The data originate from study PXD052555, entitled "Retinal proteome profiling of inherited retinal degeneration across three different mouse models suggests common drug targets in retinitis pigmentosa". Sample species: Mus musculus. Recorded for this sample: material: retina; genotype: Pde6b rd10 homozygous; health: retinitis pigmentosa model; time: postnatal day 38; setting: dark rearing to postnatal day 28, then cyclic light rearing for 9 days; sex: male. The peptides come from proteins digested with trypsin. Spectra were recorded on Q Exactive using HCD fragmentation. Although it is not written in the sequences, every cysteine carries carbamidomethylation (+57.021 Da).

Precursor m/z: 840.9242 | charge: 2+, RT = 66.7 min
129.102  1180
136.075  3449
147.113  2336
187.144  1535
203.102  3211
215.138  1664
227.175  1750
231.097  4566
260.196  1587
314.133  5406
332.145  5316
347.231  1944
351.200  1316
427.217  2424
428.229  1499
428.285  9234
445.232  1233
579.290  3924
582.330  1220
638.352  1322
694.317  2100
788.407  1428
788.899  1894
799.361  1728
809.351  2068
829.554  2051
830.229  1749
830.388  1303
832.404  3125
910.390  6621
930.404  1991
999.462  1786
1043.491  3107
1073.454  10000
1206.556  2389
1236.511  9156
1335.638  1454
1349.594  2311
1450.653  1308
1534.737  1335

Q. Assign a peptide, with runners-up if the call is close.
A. RNVEGQDMLYQSLK
Estimated probability: 99%
Other possibilities: nothing close

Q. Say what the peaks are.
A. y1 at 147.113, y2 at 260.196, y3 at 347.231, y5 at 638.352, b7 at 799.361, b8 at 930.404, b9 at 1043.491, b10 at 1206.556, b13 at 1534.737, y1-18 at 129.102, precursor-17^2 at 832.404, immonium Y at 136.075
Likely co-fragmented peptide: TETLYYTDDTAMTR/2 at m/z 840.87, with b2 at 231.097, b3 at 332.145, y5 at 579.290, y6 at 694.317, y8 at 910.390, y9 at 1073.454, y10 at 1236.511, y11 at 1349.594, y12 at 1450.653